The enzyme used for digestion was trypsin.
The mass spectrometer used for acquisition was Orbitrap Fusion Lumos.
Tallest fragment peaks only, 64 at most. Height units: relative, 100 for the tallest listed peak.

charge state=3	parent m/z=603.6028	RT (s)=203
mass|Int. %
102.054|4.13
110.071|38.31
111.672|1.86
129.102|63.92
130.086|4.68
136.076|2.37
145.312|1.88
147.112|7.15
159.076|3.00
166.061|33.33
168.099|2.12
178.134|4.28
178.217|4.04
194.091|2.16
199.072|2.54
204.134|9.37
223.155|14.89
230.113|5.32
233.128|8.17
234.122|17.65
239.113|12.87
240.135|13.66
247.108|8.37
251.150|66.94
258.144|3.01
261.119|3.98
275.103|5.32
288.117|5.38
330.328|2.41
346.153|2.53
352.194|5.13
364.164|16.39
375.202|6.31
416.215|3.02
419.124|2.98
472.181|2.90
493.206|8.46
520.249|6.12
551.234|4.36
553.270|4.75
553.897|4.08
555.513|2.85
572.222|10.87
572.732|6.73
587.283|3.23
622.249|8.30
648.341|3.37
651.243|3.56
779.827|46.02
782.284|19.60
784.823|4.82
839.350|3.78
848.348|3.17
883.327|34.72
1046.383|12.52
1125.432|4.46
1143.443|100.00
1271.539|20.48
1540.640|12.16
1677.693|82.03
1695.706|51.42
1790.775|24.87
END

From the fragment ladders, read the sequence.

The precursor's neutral mass is 1807.787 Da, given m/z 603.6028 and charge 3+.

y ladder from the C-terminus, baseline water + proton = 19.018:
y1 147.112: +128.094 = K
y2 204.134: +57.022 = G
y3 364.164: +160.030 = C(+57.02)
y4 493.206: +129.042 = E
y5 622.249: +129.043 = E
y6 782.284: +160.035 = C(+57.02)
y7 883.327: +101.043 = T
y8 1046.383: +163.056 = Y
y9 1143.443: +97.060 = P
y10 1271.539: +128.096 = K
y? 1695.706: +424.167 = a gap of unknown composition
Difference between MH+ and the last y ion: 113.09 = L/I

b ions, from the N-terminus, starting at a proton (1.007):
b2 251.150: +250.143 = a gap (could be H + L/I, in either order)
b3 352.194: +101.044 = T

Between the cleavages of b 251.150 and y 1695.706, by the precursor mass: 137.05 = H
Between the cleavages of b 352.194 and y 1271.539, by the precursor mass: 186.07 = a gap (could be W, or A + D, or E + G, in either order)

Reading, N- to C-terminus: LHT[gap 186.07]KPYTC[Carbamidomethyl]EEC[Carbamidomethyl]GK (unresolved stretches are given as masses). Any L could be I.

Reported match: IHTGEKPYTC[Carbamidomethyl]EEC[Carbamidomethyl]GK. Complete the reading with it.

186.07 = GE (calculated 186.064)
Total: 1807.787 Da calculated, 1807.787 Da from the precursor.

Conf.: 99%
Fragment assignments:
102.05,imm(E)
110.07,imm(H)
129.10,y1-18
130.09,y1-17
136.08,imm(Y)
147.11,y1
159.08,internal TG
204.13,y2
223.16,a2
239.11,internal HT
240.14,internal EK-18
247.11,y4^2+
251.15,b2
258.14,internal EK
288.12,internal TGE
346.15,y3-18
352.19,b3
364.16,y3
416.22,internal TGEK
419.12,internal C[Carbamidomethyl]EE
493.21,y4
520.25,b5-18
572.22,y9^2+
622.25,y5
648.34,b6-18
651.24,internal PYTC[Carbamidomethyl]E
779.83,y13^2+
782.28,y6
839.35,y14-18^2+
883.33,y7
1046.38,y8
1125.43,y9-18
1143.44,y9
1271.54,y10
1540.64,y13-18
1677.69,y14-18
1695.71,y14